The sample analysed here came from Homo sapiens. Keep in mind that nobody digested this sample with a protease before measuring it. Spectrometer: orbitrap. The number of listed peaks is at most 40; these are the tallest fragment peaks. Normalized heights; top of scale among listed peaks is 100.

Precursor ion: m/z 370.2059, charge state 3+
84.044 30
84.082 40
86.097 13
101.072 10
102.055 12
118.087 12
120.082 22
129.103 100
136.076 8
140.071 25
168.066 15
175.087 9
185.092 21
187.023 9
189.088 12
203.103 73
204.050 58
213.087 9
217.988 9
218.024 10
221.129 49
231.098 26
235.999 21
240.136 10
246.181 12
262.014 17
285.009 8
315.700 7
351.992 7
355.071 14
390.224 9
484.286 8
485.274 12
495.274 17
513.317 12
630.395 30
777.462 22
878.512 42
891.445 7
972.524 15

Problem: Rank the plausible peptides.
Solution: TETFKQQKV (confidence 0.99)

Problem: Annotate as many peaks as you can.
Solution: 203.103 a2; 878.512 y7; 84.082 imm K-NH3; 84.044 imm E-H2O; 630.395 y5; 231.098 b2; 120.082 imm F; 777.462 y6; 495.274 y8-H2O++; 485.274 y4-NH3; 102.055 imm E; 118.087 y1; 513.317 internal KQQK; 246.181 y2; 101.072 imm Q; 213.087 b2-H2O; 484.286 y4-H2O; 315.700 y5++